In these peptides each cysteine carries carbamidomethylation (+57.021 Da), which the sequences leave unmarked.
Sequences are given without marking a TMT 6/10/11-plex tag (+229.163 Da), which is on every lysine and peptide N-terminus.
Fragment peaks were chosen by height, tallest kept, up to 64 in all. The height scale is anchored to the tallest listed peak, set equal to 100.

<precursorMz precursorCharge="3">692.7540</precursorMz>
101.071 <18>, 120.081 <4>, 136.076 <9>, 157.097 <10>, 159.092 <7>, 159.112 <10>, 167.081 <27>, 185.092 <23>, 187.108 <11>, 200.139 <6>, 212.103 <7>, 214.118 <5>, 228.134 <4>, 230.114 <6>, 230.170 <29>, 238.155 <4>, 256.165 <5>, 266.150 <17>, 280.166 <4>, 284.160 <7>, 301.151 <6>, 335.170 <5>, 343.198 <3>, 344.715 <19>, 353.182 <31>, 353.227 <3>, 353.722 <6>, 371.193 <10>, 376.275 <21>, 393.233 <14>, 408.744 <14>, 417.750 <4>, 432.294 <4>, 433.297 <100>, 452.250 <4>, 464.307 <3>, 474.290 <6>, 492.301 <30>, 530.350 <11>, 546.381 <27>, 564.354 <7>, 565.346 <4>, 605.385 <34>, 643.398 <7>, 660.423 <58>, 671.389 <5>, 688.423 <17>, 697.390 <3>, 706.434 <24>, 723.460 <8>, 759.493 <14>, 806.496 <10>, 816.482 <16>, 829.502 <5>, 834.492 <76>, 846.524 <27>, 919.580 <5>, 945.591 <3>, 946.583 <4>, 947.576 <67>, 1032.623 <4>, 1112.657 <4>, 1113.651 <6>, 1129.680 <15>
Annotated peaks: 376.28 [y1 +K], 433.30 [y2 +G], 546.38 [y3 +L], 660.42 [y4 +N], 759.49 [y5 +V], 846.52 [y6 +S], 945.59 [y7 +V], 1032.62 [y8 +S], 1129.68 [y9 +P], 565.35 [y9(2+)], 393.23 [b1 +Y], 492.30 [b2 +V], 605.39 [b3 +L], 706.43 [b4 +T], 834.49 [b5 +Q], 947.58 [b6 +L], 643.40 [y4-NH3], 829.50 [y6-NH3], 1112.66 [y9-NH3], 474.29 [b2-H2O], 688.42 [b4-H2O], 816.48 [b5-H2O], 1113.65 [b8-H2O], 464.31 [a2], 806.50 [a5], 919.58 [a6], 157.10 [int. PS-CO], 159.11 [int. SV-CO], 167.08 [int. PS-H2O], 185.09 [int. PS], 187.11 [int. SV], 200.14 [int. NL-CO], 212.10 [int. TQ-H2O], 214.12 [int. VN], 228.13 [int. NL], 230.11 [int. TQ], 266.15 [int. PSV-H2O], 284.16 [int. PSV], 301.15 [int. SVN], 343.20 [int. LTQ], 371.19 [int. PSVS], 101.07 [immonium Q], 136.08 [immonium Y], 230.17 [intact tag]
Match: YVLTQLPSVSVNLGK (secure)
Modified residues: only the fixed ones
Formula: C90[13C]8H164N20[15N]2O26
Monoisotopic mass: 2075.2396 Da
Peptide ends: one end was not made by the enzyme
Stretches of unproven order: none

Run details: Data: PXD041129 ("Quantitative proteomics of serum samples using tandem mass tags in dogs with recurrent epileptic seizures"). This one is from Canis lupus. Serum proteins reduced, alkylated, acetone precipitated, trypsin digested, TMT six-plex labeled, combined with internal standard pool; nanoLC C18 120 min gradient, Q Exactive Plus DDA Top8. Sample details: material: serum. Digestion was done with trypsin.